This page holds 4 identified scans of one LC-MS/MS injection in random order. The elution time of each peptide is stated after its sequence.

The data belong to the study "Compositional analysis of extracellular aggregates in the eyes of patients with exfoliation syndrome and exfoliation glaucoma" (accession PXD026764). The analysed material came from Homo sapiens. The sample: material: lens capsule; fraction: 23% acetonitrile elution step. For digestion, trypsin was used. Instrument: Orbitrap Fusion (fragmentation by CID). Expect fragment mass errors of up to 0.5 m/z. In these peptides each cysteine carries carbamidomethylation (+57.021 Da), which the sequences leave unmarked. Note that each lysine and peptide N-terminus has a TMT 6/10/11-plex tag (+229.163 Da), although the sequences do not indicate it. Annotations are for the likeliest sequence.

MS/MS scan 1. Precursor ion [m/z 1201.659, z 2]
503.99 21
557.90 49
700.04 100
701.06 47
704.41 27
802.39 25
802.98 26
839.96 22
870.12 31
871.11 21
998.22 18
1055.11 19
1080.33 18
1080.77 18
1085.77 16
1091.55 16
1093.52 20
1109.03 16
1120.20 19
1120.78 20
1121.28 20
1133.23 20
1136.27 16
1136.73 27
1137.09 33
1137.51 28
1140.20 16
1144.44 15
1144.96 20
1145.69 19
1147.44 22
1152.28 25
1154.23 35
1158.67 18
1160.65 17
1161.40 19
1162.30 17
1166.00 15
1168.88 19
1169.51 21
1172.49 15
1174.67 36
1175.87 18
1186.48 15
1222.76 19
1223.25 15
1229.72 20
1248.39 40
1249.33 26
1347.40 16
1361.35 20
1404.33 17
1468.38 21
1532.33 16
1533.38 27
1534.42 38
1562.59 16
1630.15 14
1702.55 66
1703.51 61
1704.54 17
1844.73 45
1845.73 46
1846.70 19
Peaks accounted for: 503.99 [y2], 557.90 [b3], 700.04 [y4], 701.06 [y4 13C], 839.96 [b6], 870.12 [y6], 871.11 [y6 13C], 998.22 [y7], 1055.11 [b8], 1136.27 [b9-H2O], 1154.23 [b9], 1161.40 [y8], 1162.30 [y8 13C], 1223.25 [b10-H2O], 1248.39 [y9], 1249.33 [y9 13C], 1347.40 [y10], 1404.33 [b11], 1532.33 [b12], 1562.59 [y12], 1702.55 [b14], 1703.51 [b14 13C], 1844.73 [y15], 1845.73 [y15 13C]
Assignment: EAQPGQSQVSYQGLPVQK (near certain)
Elution time: 53.0 minutes

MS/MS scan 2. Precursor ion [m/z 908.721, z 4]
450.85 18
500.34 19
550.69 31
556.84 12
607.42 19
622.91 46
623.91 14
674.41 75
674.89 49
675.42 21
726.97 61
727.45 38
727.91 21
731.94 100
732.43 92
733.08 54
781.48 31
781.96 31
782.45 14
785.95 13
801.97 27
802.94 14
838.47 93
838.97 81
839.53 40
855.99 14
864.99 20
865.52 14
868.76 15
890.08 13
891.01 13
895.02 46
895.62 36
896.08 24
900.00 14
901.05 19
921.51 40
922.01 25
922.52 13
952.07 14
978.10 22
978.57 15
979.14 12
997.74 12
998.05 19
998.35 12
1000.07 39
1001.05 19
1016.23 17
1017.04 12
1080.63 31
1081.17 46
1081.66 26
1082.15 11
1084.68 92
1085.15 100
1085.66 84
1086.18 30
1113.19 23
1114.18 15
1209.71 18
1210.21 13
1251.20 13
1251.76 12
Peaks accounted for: 622.91 [y3], 623.91 [y3 13C], 785.95 [y4], 801.97 [b5], 802.94 [b5 13C], 864.99 [b14^2], 901.05 [b6], 921.51 [b15^2], 952.07 [y14^2], 978.10 [b16^2], 1000.07 [b7], 1001.05 [b7 13C], 1016.23 [y15^2], 1081.17 [y16^2], 1085.15 [b18^2], 1113.19 [b8], 1114.18 [b8 13C], 1209.71 [y19^2], 1251.20 [y8]
Assignment: EEEANVVLTGTVEEILNVDPVQHTYSCK (near certain)
Elution time: 90.7 minutes

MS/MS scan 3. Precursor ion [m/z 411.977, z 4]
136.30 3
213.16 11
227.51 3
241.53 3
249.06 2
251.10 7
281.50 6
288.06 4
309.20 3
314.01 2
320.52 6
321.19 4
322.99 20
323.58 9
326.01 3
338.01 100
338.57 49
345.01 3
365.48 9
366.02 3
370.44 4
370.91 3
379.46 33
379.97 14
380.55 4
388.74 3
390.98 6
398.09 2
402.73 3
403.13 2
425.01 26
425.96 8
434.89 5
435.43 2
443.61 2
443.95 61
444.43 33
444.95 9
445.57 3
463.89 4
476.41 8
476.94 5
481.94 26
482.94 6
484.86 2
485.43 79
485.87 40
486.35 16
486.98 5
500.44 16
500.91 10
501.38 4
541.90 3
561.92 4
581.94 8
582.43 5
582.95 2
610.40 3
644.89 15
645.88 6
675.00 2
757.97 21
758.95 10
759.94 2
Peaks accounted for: 213.16 [y3^2], 322.99 [b3^2], 338.01 [y5^2], 345.01 [b1], 379.46 [b4^2], 425.01 [y3], 425.96 [y3 13C], 443.95 [y7^2], 476.41 [b6-H2O^2], 481.94 [b2], 482.94 [b2 13C], 485.43 [b6^2], 500.44 [y8^2], 561.92 [y4], 644.89 [b3], 645.88 [b3 13C], 675.00 [y5], 757.97 [b4], 758.95 [b4 13C]
Assignment: DHYLPDLHHLR (near certain)
Elution time: 44.4 minutes

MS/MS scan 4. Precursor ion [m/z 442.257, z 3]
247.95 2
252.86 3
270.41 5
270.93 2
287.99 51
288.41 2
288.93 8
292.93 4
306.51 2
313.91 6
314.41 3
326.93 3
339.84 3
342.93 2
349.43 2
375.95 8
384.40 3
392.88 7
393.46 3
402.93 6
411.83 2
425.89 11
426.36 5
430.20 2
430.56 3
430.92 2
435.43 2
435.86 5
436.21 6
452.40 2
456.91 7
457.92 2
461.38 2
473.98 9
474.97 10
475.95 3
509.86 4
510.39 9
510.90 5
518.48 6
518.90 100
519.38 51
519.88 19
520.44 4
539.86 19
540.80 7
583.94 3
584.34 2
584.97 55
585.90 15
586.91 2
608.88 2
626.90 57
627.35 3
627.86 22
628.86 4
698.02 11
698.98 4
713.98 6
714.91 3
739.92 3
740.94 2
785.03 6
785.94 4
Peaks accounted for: 287.99 [y2], 342.93 [b1], 402.93 [y3], 425.89 [y7-NH3^2 or y7-H2O^2], 456.91 [b2], 457.92 [b2 13C], 510.39 [b7-NH3^2 or b7-H2O^2], 518.90 [b7^2], 539.86 [y4], 540.80 [y4 13C], 584.97 [b3], 585.90 [b3 13C], 626.90 [y5], 698.02 [b4], 698.98 [b4 13C], 785.03 [b5], 785.94 [b5 13C]
Assignment: LNQISHDIR (very likely)
Elution time: 42.1 minutes